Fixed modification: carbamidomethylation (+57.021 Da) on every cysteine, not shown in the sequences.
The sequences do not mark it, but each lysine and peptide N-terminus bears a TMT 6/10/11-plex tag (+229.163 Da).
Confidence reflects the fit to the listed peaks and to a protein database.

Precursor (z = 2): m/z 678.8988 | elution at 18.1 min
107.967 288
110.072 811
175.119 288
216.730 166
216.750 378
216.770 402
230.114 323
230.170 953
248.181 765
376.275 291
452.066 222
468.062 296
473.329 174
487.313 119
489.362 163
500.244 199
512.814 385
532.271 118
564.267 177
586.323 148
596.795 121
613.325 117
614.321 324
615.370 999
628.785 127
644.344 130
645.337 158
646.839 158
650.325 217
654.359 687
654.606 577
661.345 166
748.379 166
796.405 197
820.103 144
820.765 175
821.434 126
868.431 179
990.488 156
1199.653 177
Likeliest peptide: SVAHEDIK (prob. 90%)
Modified residues: only the fixed ones
Chemical formula: C54[13C]8H103N13[15N]2O18
Theoretical neutral mass: 1355.7815 Da
Mass error: +1.2 ppm
Bonds covered: 3 of 7
Organism: Rattus norvegicus
Interpreted peaks: 110.072: H immonium, 230.170: whole tag, 376.275: y1, 487.313: b3, 489.362: y2, 868.431: b6

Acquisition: The biological material was derived from Rattus norvegicus. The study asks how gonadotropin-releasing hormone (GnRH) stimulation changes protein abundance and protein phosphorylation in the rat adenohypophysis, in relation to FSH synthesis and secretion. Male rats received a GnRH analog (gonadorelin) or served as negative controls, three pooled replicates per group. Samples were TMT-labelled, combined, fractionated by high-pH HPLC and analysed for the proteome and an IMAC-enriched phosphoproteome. Recorded for this sample: material: adenohypophysis; multiplexed conditions: negative control and GnRH (gonadorelin) treated. Proteolysis was carried out with trypsin. Precursors were fragmented using HCD; instrument: Q Exactive HF.